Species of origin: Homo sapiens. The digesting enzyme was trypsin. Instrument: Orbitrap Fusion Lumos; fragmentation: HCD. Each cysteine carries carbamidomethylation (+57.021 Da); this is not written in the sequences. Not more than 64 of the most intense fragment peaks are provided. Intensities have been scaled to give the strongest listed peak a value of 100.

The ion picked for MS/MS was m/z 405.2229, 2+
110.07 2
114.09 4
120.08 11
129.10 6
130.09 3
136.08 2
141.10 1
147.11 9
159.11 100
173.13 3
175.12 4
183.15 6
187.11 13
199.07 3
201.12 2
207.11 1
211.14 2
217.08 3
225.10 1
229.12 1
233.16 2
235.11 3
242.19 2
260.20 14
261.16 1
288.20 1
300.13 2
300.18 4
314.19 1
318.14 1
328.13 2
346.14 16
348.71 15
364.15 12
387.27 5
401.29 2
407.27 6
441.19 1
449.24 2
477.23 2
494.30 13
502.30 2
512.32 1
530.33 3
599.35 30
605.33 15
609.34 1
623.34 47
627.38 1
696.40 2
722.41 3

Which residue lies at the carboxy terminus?
Lysine, i.e. K.

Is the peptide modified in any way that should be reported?
No, none.

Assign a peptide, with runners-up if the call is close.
{"SVESFLK": 0.99}

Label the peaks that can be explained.
  147.11 y1 +K
  260.20 y2 +L
  407.27 y3 +F
  494.30 y4 +S
  623.34 y5 +E
  722.41 y6 +V
  187.11 b2 +SV
  129.10 y1-H2O
  130.09 y1-NH3
  242.19 y2-H2O
  605.33 y5-H2O
  159.11 a2
  199.07 int. ES-H2O
  201.12 int. VE-CO
  207.11 int. SF-CO
  217.08 int. ES
  229.12 int. VE
  233.16 int. FL-CO
  235.11 int. SF
  261.16 int. FL
  346.14 int. ESF-H2O
  364.15 int. ESF
  477.23 int. ESFL
  120.08 immonium F

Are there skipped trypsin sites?
No site was missed.

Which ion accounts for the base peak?
m/z 159.11 corresponds to a2, i.e. the first 2 residues (SV), charge 1+, minus CO.

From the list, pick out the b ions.
b2.

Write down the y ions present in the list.
y1, y2, y3, y4, y5 and y6.